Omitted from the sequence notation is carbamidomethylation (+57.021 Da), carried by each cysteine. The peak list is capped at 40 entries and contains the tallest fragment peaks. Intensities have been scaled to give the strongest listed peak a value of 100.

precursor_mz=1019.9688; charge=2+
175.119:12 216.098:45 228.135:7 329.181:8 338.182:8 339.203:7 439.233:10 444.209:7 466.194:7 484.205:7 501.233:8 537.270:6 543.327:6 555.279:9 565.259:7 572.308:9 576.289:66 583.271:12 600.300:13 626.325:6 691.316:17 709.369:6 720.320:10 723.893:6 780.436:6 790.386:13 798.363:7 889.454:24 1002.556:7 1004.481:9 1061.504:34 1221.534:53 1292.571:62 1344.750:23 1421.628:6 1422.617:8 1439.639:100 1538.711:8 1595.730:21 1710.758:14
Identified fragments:
- y1 +R, 175.119
- y2 +Y, 338.182
- y3 +T, 439.233
- y4 +H, 576.289
- y5 +D, 691.316
- y6 +V, 790.386
- y7 +V, 889.454
- y8 +D, 1004.481
- y9 +G, 1061.504
- y10 +C, 1221.534
- y11 +A, 1292.571
- y12 +F, 1439.639
- y12++, 720.320
- y13 +V, 1538.711
- y14 +G, 1595.730
- y14++, 798.363
- y15 +D, 1710.758
- b2 +TN, 216.098
- b3 +L, 329.181
- b4 +D, 444.209
- b5 +G, 501.233
- b6 +V, 600.300
- y12-H2O, 1421.628
- y12-NH3, 1422.617
- b5-NH3, 484.205
- b6-NH3, 583.271
- a6, 572.308
- int(NL), 228.135
What it could be:
* TNLDGVFACGDVVDHTYR (99%)
Precursor mass error: +0.8 ppm
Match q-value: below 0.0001
Protein: Thioredoxin reductase (trxB, Q0RAP6)
Position in protein: 265-282
Protein's organism: Frankia alni
Neutral mass: 2037.923 Da
Residues the ladder does not order: T1-N2

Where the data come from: The sample was obtained from Frankia alni ACN14a. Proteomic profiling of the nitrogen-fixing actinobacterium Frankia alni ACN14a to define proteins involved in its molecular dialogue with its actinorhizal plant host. Experimental condition: strain: ACN14a. The proteins had been digested by trypsin. Spectrometer: Q Exactive.